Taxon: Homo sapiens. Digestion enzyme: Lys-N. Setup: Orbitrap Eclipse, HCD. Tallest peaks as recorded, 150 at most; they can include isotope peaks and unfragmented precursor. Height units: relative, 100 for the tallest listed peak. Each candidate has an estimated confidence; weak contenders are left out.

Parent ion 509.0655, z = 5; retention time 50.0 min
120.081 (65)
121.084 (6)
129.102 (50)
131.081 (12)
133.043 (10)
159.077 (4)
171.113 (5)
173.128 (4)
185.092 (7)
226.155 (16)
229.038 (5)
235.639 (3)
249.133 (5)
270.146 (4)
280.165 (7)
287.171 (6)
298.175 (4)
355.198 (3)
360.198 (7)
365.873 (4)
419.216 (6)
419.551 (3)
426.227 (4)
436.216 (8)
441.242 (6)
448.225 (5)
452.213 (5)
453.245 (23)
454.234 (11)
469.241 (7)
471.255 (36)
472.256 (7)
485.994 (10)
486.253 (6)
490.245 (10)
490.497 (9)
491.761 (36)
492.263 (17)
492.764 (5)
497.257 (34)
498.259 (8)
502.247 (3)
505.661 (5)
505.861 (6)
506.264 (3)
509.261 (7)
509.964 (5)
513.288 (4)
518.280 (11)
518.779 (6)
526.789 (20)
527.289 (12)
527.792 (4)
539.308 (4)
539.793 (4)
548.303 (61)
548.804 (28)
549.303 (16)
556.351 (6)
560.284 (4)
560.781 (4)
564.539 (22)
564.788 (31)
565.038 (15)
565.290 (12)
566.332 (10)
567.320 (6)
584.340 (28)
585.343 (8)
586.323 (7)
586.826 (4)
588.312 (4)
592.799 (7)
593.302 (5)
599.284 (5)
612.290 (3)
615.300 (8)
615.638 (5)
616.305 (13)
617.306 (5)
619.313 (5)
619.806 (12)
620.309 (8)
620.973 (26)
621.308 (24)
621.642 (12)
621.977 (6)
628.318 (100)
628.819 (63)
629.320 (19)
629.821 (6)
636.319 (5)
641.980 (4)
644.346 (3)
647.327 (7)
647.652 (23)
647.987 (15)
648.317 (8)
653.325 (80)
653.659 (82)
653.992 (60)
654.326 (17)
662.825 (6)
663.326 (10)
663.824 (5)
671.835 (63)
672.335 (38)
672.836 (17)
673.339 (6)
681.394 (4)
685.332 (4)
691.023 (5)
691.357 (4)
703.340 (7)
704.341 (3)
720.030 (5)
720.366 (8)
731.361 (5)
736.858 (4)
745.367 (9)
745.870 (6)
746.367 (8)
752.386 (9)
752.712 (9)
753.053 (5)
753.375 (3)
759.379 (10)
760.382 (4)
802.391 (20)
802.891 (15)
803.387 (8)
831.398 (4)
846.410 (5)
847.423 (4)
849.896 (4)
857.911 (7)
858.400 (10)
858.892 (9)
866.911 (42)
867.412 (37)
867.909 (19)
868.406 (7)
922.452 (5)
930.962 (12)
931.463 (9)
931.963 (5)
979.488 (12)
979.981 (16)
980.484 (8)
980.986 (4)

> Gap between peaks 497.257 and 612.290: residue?
Here the gap is 115.033, a match for aspartate (D) with its residue mass of 115.027.

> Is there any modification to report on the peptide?
Yes (carbamidomethylation on C13).

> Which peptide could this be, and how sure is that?
* KSAPSIPKENFSC(cam)LTRLDHNRA | 0.99

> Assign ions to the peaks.
120.081 (immonium F); 121.084 (immonium F M+1); 131.081 (int SA-28); 133.043 (immonium C(cam)); 159.077 (int SA); 185.092 (int PS); 226.155 (int PK); 249.133 (y4^2); 270.146 (b3-17); 280.165 (int PSI-18); 287.171 (b3); 298.175 (int PSI); 355.198 (int PKE); 360.198 (y3); 365.873 (y9^3); 419.216 (y10^3); 419.551 (y10^3 M+1); 441.242 (y7^2); 448.225 (y11^3); 453.245 (b5-18); 454.234 (b5-17); 469.241 (int PKEN); 471.255 (b5); 472.256 (b5 M+1); 491.761 (y8^2); 492.263 (y8^2 M+1); 492.764 (y8^2 M+2); 497.257 (y4); 498.259 (y4 M+1); 505.661 (precursor-17^5); 505.861 (precursor-17^5 M+1); 518.280 (b10-17^2); 518.779 (b10-17^2 M+1); 526.789 (b10^2); 527.289 (b10^2 M+1); 527.792 (b10^2 M+2); 539.793 (y9-17^2); 548.303 (y9^2); 548.804 (y9^2 M+1); 549.303 (y9^2 M+2); 566.332 (b6-18); 567.320 (b6-17); 584.340 (b6); 585.343 (b6 M+1); 612.290 (y5); 616.305 (int PKENF); 617.306 (int PKENF M+1); 619.313 (y10-18^2); 619.806 (y10-17^2); 620.309 (y10-17^2 M+1); 620.973 (y15^3); 621.308 (y15^3 M+1); 621.642 (y15^3 M+2); 621.977 (y15^3 M+3); 628.318 (y10^2); 628.819 (y10^2 M+1); 629.320 (y10^2 M+2); 629.821 (y10^2 M+3); 653.325 (y16^3); 653.659 (y16^3 M+1); 653.992 (y16^3 M+2); 654.326 (y16^3 M+3); 662.825 (y11-18^2); 663.326 (y11-17^2); 663.824 (y11-17^2 M+1); 671.835 (y11^2); 672.335 (y11^2 M+1); 672.836 (y11^2 M+2); 673.339 (y11^2 M+3); 681.394 (b7); 691.023 (y17^3); 691.357 (y17^3 M+1); 703.340 (int PKENFS); 704.341 (int PKENFS M+1); 720.030 (y18^3); 720.366 (y18^3 M+1); 736.858 (y12-17^2); 745.367 (y12^2); 745.870 (y12^2 M+1); 746.367 (y12^2 M+2); 752.386 (y19^3); 802.391 (y13^2); 802.891 (y13^2 M+1); 803.387 (y13^2 M+2); 857.911 (y14-18^2); 858.400 (y14-17^2); 866.911 (y14^2); 867.412 (y14^2 M+1); 867.909 (y14^2 M+2); 868.406 (y14^2 M+3); 922.452 (y15-17^2); 930.962 (y15^2); 931.463 (y15^2 M+1); 931.963 (y15^2 M+2); 979.488 (y16^2); 979.981 (y16^2 M+1); 980.484 (y16^2 M+2); 980.986 (y16^2 M+3)

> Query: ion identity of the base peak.
m/z: 628.318 | Ion: y10^2 | Description: the last 10 residues (CLTRLDHNRA), charge 2+

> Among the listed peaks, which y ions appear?
y3, y4, y5, y7, y8, y9, y10, y11, y12, y13, y14, y15, y16, y17, y18 and y19.